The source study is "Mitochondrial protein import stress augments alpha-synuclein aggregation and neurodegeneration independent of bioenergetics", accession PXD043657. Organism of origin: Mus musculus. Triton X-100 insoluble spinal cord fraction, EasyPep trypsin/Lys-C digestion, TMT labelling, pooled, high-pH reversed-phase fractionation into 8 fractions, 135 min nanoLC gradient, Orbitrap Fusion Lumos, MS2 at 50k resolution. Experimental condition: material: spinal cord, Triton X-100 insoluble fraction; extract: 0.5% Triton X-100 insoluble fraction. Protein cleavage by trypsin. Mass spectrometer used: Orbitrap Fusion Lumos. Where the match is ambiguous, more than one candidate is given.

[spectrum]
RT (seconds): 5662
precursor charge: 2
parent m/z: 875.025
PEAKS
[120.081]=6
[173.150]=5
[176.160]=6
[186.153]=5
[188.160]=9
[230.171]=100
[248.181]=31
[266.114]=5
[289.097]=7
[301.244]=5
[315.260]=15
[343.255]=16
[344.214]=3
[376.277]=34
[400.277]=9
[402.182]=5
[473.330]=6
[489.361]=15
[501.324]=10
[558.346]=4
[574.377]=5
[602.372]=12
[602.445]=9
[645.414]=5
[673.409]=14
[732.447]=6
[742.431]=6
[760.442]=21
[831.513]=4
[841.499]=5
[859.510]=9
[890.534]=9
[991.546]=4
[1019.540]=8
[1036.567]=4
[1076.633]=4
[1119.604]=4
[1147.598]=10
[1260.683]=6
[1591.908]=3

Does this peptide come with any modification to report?
Yes: a TMT 6/10/11-plex tag on the N-terminus, carbamidomethylation on C8 and a TMT 6/10/11-plex tag on K12.

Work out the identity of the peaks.
376.277: y1
489.361: y2
602.445: y3
890.534: y5
1076.633: y7
343.255: b1
400.277: b2
501.324: b3
602.372: b4
673.409: b5
760.442: b6
859.510: b7
1019.540: b8
1147.598: b9
1260.683: b10
742.431: b6-H2O
841.499: b7-H2O
315.260: a1
473.330: a3
574.377: a4
645.414: a5
732.447: a6
831.513: a7
991.546: a8
1119.604: a9
289.097: C[Carbamidomethyl]Q internal
402.182: C[Carbamidomethyl]QL internal
230.171: cleaved tag

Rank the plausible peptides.
[TMT6plex]-LGTTASVC[Carbamidomethyl]QLLK[TMT6plex] [99%]

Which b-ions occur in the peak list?
b1, b2, b3, b4, b5, b6, b7, b8, b9 and b10.

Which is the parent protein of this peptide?
Isoform 3 of Echinoderm microtubule-associated protein-like 2 (Eml2, Q7TNG5-3), residues 117 to 128.